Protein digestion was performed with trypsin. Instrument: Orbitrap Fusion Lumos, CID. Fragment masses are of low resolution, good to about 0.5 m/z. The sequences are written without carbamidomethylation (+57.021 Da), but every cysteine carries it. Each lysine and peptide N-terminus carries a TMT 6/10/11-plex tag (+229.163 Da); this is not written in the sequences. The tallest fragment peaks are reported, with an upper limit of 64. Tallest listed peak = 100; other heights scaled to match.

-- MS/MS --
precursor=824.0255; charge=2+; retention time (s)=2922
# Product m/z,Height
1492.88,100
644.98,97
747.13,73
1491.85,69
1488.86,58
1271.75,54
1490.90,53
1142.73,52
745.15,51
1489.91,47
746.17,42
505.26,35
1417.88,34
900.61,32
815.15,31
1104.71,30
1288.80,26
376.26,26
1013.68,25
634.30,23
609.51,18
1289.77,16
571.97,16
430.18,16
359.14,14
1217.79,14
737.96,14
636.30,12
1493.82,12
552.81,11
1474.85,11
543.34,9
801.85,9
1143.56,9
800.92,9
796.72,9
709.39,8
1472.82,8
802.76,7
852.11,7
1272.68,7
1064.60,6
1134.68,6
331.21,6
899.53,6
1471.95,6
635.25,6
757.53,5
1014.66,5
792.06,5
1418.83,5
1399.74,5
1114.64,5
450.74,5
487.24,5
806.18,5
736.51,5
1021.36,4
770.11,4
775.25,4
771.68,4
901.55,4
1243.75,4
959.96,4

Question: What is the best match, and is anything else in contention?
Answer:
#1 EALKLEEK (high)

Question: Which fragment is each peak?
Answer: a1 (331.21) | b1 (359.14) | y1 (376.26) | b2 (430.18) | b4++ (450.74) | y2-H2O (487.24) | y2 (505.26) | b3 (543.34) | y5++ (552.81) | b6++ (571.97) | y6++ (609.51) | y3 (634.30) | y3 iso1 (635.25) | y7++ (644.98) | precursor-H2O++ (815.15) | b4 (900.61) | b4 iso1 (901.55) | b5 (1013.68) | b5 iso1 (1014.66) | y5 (1104.71) | a6 (1114.64) | b6 (1142.73) | b6 iso1 (1143.56) | y6 (1217.79) | a7 (1243.75) | b7 (1271.75) | b7 iso1 (1272.68) | y7 (1288.80) | y7 iso1 (1289.77)

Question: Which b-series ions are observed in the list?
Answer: b1, b2, b3, b4, b5, b6 and b7.

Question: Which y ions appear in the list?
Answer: y1, y2, y3, y5, y6 and y7.